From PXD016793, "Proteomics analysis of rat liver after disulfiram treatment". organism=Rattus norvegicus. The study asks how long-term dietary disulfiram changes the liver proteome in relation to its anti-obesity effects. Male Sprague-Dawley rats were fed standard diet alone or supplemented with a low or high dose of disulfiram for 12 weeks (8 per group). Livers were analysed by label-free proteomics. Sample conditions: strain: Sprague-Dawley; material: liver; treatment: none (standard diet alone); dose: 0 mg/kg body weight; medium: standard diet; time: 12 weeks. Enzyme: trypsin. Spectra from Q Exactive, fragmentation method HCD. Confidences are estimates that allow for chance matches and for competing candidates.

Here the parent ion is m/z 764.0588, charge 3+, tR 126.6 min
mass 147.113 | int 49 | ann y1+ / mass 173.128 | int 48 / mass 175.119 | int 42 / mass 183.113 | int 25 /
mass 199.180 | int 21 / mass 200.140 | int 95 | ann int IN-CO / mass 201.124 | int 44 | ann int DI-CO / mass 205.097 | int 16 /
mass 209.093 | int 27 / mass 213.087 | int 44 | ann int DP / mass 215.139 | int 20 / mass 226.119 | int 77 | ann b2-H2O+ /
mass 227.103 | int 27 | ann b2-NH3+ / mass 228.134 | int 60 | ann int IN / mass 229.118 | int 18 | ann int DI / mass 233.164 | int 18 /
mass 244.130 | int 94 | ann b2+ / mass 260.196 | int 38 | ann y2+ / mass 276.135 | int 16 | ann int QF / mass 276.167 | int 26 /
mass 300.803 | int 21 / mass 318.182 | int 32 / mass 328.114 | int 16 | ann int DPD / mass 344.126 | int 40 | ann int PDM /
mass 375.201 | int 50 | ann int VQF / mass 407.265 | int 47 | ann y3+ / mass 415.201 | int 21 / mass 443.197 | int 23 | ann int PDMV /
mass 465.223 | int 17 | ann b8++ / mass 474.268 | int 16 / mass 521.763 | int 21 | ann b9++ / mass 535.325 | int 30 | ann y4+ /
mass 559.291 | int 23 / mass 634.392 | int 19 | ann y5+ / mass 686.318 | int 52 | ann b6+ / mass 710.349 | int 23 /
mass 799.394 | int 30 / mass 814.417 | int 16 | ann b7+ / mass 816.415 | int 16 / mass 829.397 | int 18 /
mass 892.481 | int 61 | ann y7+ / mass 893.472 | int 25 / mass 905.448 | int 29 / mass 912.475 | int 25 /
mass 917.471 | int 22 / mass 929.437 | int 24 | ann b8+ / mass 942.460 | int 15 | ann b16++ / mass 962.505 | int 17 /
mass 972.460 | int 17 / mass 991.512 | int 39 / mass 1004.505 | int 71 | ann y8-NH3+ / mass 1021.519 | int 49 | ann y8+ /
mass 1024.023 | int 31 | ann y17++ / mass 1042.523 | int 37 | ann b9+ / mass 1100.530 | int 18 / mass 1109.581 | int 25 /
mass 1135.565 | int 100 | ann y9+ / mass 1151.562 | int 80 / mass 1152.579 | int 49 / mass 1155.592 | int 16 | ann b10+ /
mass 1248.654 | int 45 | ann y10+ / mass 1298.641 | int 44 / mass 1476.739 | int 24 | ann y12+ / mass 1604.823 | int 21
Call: KDPDMVKDIINEEEVQFLK
How sure: 0.99
Chemical formula: C101H164N24O34S | Matched intensity: 62% | Bonds covered: 13 of 18 | From protein: Alanine--tRNA ligase, cytoplasmic (Aars1, P50475) | Position in protein: 366-384 | Protein's organism: Rattus norvegicus | Observed mass: 2289.155 Da | Residues whose order the peaks leave open: K1-D2, P3-V6